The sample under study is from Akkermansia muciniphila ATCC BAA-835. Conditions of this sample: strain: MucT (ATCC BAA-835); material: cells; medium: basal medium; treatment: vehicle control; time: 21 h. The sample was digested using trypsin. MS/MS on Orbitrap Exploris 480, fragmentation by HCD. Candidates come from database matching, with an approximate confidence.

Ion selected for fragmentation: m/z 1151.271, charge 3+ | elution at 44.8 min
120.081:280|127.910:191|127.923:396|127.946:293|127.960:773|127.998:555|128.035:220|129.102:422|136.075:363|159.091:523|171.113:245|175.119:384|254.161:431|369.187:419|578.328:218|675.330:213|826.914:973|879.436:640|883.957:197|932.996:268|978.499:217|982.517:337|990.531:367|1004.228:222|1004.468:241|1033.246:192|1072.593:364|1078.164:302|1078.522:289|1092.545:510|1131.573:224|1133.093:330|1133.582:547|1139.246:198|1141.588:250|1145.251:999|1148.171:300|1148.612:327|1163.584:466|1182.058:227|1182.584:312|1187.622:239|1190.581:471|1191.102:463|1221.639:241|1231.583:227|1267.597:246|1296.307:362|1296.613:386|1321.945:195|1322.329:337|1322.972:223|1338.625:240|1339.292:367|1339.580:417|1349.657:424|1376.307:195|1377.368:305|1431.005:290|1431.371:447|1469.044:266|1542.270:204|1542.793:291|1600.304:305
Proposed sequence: RPDELRDELTALGADLVVGEDDGDVVKNTLAR 0.90
Elemental formula: C145H243N43O54
Theoretical neutral mass: 3450.7591 Da
Backbone bonds with an ion: 8 of 31
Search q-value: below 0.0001
Taxon: Akkermansia muciniphila
Neutral mass: 3450.791 Da
Residues the ladder does not order: R1-P2, E4-D15, L16-V17, G19-D21, G23-A31
Identified fragments:
* 175.119 = y1
* 254.161 = b2
* 369.187 = b3
* 826.914 = b15^2
* 932.996 = b17^2
* 982.517 = b18^2
* 1072.593 = y10
* 1133.093 = b21^2
* 1145.251 = precursor-H2O^3
* 1182.058 = b22-NH3^2
* 1187.622 = y11
* 1190.581 = b22^2
* 1267.597 = b24-H2O^2
* 1542.270 = y29^2